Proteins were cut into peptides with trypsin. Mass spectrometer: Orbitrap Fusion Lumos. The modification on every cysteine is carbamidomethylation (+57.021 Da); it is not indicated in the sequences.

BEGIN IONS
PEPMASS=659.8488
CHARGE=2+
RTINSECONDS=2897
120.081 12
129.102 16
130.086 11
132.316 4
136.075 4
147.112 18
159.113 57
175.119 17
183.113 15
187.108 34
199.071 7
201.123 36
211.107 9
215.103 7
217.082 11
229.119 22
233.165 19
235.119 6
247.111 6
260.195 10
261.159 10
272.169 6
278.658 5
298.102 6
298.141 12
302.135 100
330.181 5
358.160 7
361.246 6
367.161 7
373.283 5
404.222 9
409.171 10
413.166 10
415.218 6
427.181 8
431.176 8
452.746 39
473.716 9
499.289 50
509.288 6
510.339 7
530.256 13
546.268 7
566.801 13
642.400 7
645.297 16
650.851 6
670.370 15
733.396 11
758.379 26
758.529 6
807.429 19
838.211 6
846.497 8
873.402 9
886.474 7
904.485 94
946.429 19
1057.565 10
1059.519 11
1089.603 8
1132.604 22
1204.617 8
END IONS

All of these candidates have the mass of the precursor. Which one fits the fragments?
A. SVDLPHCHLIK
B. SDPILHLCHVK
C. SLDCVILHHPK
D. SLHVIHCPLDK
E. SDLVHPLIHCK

The answer is A, SVDLPHCHLIK.

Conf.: very strong, 99%
Ions assigned:
- y1+, 147.112
- y2+, 260.195
- y3+, 373.283
- y4+, 510.339
- y5+, 670.370
- y6+, 807.429
- y6++, 404.222
- y7+, 904.485
- y7++, 452.746
- y8++, 509.288
- y9+, 1132.604
- y9++, 566.801
- b2+, 187.108
- b3+, 302.135
- b4+, 415.218
- b8+, 946.429
- b8++, 473.716
- b9+, 1059.519
- b9++, 530.256
- y1-H2O+, 129.102
- y1-NH3+, 130.086
- a2+, 159.113
- parent-H2O++, 650.851
- internal DL-CO, 201.123
- internal VD, 215.103
- internal DL, 229.119
- internal PH, 235.119
- internal PHCHL, 645.297
- internal PHCHLI, 758.379